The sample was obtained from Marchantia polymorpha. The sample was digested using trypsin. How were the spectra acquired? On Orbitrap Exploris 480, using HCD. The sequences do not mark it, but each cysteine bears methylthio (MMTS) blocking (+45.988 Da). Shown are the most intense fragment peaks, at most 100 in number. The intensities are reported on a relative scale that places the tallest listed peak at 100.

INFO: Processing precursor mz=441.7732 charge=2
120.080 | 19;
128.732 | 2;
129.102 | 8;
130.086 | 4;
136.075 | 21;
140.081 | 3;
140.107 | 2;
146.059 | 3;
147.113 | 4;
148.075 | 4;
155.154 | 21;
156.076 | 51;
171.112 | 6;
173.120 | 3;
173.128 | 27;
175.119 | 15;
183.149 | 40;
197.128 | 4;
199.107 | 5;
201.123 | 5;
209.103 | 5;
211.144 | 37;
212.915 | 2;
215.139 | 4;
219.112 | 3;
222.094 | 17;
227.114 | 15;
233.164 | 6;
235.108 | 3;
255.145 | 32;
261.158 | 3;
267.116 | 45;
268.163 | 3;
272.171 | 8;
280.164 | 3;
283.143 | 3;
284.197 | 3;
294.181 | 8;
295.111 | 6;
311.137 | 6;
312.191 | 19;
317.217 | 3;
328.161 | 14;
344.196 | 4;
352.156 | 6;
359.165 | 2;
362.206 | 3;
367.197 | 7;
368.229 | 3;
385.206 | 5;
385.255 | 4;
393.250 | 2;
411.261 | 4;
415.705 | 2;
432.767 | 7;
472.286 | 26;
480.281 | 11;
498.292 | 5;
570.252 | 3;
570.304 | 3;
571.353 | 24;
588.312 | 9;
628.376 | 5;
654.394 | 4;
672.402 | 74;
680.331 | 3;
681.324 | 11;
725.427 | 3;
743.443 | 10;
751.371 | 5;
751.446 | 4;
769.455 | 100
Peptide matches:
* LPTVSPLR (good)
* LPTVSLPR (speculative)
These differ by one swap of neighbours.
Chemical formula: C40H71N11O11
Calculated mass: 881.5335 Da
Intensity explained: 52%
Cleavages seen: 6 of 7
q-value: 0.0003
Species: Marchantia polymorpha
Assignments, taking the likeliest candidate: 769.455 = y7+, 672.402 = y6+, 183.149 = a2+, 211.144 = b2+, 173.128 = TV-CO internal, 472.286 = y4+, 571.353 = y5+, 312.191 = b3+, 175.119 = y1+, 480.281 = b5-H2O+, 294.181 = b3-H2O+, 432.767 = parent-H2O++, 171.112 = PT-CO internal, 201.123 = TV internal, 385.206 = PTVS internal, 199.107 = PT internal, 498.292 = b5+, 411.261 = b4+, 751.446 = y7-H2O+, 385.255 = y3+, 654.394 = y6-H2O+, 368.229 = y3-NH3+, 284.197 = a3+, 393.250 = b4-H2O+